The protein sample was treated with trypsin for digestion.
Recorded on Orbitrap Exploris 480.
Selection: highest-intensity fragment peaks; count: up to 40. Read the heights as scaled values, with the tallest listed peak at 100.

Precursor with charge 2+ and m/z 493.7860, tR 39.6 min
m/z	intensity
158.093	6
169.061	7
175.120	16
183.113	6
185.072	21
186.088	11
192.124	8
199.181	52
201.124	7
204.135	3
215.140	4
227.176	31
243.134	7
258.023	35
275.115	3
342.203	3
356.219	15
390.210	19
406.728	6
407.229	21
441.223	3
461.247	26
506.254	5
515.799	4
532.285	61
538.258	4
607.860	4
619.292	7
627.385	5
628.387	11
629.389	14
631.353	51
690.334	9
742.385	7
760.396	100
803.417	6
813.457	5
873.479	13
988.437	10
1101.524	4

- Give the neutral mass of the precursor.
  That works out to 985.557 Da: (m/z − 1.00728) × 2.

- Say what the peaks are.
  760.40 y8 | 532.29 y6 | 199.18 a2 | 631.35 y7 | 227.18 b2 | 461.25 y5 | 390.21 y4 | 175.12 y1 | 356.22 b3 | 873.48 y9 | 243.13 internal-LE | 742.39 y8-H2O | 158.09 y1-NH3 | 215.14 internal-LE-CO | 342.20 internal-LEV

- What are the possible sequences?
  #1 LLEVAAGTGR - 99%